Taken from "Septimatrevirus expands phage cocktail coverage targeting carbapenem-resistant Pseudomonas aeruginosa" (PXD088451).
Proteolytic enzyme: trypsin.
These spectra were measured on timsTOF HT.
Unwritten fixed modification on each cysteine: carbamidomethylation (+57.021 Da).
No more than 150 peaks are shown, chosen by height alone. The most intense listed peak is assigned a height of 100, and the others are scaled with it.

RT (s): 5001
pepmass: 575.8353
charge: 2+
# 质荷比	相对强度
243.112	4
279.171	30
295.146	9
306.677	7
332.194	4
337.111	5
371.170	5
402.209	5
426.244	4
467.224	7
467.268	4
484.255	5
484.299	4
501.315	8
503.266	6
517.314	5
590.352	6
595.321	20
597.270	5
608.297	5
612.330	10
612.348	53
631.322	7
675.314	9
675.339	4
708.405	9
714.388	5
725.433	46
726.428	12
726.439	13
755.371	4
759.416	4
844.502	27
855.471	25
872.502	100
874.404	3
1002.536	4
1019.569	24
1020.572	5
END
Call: KIQNQLFFI
ID confidence: 98%
Competing matches: nothing close
Mods: none; Elemental formula: C56H87N13O13; Theoretical neutral mass: 1149.6546 Da; Error: +1.2 ppm; Share of listed intensity explained: 77%; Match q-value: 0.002; Peptide ends: one end was not made by the enzyme; Stretches of unproven order: K1-Q5
Peak annotations:
m/z 279.171: y2+
m/z 426.244: y3+
m/z 612.348: b5+
m/z 306.677: b5++
m/z 725.433: b6+
m/z 872.502: b7+
m/z 1019.569: b8+
m/z 595.321: b5-NH3+
m/z 708.405: b6-NH3+
m/z 855.471: b7-NH3+
m/z 1002.536: b8-NH3+
m/z 844.502: a7+
m/z 243.112: internal QN
m/z 295.146: internal FF
m/z 371.170: internal QNQ
m/z 484.255: internal IQNQ
m/z 503.266: internal NQLF
m/z 726.439: b6+ 13C
m/z 1020.572: b8+ 13C